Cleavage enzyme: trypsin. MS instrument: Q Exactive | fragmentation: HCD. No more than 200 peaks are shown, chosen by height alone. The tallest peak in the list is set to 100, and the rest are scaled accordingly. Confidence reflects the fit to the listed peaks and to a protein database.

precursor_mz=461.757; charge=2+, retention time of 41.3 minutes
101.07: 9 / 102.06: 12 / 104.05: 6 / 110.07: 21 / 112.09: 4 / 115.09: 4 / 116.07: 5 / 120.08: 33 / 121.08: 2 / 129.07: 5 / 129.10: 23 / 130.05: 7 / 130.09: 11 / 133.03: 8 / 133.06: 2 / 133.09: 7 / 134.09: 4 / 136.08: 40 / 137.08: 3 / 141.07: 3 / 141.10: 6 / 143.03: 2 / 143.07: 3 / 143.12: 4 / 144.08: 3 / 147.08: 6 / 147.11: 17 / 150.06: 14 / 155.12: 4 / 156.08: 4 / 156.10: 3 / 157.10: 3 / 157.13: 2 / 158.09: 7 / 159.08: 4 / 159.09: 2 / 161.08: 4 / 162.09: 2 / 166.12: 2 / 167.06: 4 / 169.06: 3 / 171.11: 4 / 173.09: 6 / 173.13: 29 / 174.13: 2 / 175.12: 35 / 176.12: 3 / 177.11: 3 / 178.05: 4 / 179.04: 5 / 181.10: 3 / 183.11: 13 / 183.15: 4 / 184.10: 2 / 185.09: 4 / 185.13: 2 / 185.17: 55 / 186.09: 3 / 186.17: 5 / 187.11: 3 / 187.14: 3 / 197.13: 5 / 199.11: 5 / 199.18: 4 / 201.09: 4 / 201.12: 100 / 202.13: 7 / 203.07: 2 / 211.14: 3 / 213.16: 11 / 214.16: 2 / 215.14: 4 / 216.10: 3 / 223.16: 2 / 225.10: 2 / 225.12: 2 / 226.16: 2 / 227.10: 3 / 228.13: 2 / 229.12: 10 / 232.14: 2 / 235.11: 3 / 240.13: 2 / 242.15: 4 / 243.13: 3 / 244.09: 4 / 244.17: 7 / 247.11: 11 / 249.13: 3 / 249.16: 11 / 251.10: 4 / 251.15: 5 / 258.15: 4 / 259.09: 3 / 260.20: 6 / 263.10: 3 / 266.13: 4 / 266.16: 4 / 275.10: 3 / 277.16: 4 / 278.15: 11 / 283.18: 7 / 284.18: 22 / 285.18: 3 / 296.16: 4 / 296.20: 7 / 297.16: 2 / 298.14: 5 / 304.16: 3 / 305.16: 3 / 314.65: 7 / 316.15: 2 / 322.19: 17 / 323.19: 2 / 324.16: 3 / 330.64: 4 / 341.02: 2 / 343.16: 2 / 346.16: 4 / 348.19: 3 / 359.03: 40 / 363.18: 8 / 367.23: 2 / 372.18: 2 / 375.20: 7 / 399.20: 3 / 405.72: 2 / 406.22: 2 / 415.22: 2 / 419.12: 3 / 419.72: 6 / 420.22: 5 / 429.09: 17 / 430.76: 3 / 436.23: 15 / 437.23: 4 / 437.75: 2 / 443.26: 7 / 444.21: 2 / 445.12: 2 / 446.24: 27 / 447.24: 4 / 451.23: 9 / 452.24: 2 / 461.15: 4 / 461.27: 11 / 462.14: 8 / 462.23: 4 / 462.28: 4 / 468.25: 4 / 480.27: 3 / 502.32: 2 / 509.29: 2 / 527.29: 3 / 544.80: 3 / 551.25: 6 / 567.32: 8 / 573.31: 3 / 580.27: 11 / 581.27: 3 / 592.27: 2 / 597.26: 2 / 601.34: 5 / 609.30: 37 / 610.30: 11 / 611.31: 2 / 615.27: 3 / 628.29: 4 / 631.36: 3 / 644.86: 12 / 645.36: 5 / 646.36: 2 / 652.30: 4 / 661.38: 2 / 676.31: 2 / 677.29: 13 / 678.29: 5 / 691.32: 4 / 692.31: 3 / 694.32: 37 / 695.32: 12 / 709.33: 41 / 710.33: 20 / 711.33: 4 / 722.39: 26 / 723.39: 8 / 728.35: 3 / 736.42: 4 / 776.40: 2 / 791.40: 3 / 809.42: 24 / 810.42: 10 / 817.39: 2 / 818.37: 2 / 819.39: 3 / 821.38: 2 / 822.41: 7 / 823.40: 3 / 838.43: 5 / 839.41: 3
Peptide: LSLYAAER [very strong]
Share of listed intensity explained: 29%
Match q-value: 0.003
Residues the ladder does not order: none
Assigned peaks: b2 at 201.12; Y immonium at 136.08; y5 at 609.30; y1 at 175.12; a2 at 173.13; y4 at 446.24; y6 at 722.39; y7 at 809.42; b2-H2O at 183.11; E immonium at 102.06; y5 13C at 610.30; y7 13C at 810.42; y6 13C at 723.39; y3 at 375.20; b2 13C at 202.13; y1-NH3 at 158.09; b3-H2O at 296.20; b6-H2O at 601.34; y4 13C at 447.24; R-NH3 immonium at 112.09; y2 at 304.16; Y immonium 13C at 137.08; LYA internal at 348.19; y1 13C at 176.12; a2 13C at 174.13; y5-NH3 at 592.27; y5 13C2 at 611.31